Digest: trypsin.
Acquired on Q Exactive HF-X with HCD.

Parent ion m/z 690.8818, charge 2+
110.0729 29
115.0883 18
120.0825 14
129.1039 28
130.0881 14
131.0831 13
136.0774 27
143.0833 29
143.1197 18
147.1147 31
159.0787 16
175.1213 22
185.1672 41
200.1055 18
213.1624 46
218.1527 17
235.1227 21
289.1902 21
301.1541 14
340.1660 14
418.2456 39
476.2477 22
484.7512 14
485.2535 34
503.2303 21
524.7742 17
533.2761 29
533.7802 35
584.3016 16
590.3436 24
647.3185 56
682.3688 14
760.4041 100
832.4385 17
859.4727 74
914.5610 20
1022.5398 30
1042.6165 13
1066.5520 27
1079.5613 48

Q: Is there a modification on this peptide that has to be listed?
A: None.

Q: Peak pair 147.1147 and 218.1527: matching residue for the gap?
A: Between the peaks lies a gap of 71.0380, matching alanine (A), for which the residue mass is 71.0371.

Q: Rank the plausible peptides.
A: NSHQWVNIIAAK
Confidence: confident

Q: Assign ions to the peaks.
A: y1 (147.1147) | y2 (218.1527) | y3 (289.1902) | y8 (914.5610) | y9 (1042.6165) | y10^2 (590.3436) | y1-18 (129.1039) | y1-17 (130.0881) | prec-17^2 (682.3688) | imm. H (110.0729)